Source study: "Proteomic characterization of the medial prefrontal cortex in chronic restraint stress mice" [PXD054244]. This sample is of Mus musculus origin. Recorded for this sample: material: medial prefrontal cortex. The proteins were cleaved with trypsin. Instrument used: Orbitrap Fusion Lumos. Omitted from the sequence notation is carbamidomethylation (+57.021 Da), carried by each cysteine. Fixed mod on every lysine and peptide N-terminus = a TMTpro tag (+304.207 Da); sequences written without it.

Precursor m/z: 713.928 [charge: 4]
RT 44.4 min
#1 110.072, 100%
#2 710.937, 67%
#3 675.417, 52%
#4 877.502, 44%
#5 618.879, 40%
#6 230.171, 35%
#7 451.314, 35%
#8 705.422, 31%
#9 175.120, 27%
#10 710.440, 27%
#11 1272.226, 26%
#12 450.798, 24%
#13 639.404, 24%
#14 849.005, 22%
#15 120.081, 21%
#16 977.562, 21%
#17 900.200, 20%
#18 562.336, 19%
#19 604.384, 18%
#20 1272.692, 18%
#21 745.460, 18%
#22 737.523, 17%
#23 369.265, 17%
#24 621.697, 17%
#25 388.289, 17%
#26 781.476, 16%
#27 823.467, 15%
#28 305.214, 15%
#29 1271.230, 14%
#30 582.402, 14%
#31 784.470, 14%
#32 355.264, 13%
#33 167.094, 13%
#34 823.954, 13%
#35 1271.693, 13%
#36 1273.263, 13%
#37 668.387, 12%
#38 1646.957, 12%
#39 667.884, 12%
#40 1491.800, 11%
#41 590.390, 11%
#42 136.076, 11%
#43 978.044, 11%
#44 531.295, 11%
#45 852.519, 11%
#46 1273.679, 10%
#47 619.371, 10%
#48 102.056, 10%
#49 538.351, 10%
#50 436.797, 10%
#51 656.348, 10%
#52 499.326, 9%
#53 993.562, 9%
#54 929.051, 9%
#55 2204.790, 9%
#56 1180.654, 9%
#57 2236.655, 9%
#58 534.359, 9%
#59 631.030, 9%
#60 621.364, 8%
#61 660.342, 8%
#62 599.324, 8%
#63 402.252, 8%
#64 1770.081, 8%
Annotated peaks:
mz,ion
102.056,E immonium
136.076,Y immonium
175.120,y1
369.265,b1 2+
402.252,y3
450.798,b2 2+
499.326,b3 2+
531.295,y4
660.342,y5
667.884,y8 2+
668.387,y8 2+ isotope
737.523,b1
823.467,y11 2+
ID: KYPPLPVDKLEEEINR, probability 99%
Formula: C112[13C]21H217N25[15N]6O36 | Calculated monoisotopic mass: 2851.6629 Da | Intensity explained: 15% | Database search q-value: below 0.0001 | Protein match: Receptor-type tyrosine-protein phosphatase alpha (Ptpra, P18052) | Residues: 208-223 | Organism: Mus musculus